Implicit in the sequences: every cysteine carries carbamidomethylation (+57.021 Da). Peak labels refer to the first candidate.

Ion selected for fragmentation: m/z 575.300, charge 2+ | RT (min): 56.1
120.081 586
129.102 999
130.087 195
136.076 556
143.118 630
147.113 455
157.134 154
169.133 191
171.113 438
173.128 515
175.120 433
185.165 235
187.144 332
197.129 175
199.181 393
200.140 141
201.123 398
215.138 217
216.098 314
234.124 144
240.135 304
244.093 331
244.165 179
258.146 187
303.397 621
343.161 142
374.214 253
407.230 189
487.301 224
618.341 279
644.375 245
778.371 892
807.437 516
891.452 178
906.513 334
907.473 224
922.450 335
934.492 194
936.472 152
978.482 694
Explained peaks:
175.12 y1+
644.38 y6+
807.44 y7+
906.51 y8+
244.09 b2+
343.16 b3+
216.10 a2+
136.08 Y immonium
Peptide call: NEVYADLIGR
Reliability: probable, 90%
Mods: none | Calculated mass: 1148.5826 Da | Cleavages seen: 4 of 9 | Neutral mass: 1148.585 Da | Order taken from the database: N1-E2, A5-G9

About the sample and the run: Protease used: trypsin. Ion dissociation was performed by HCD.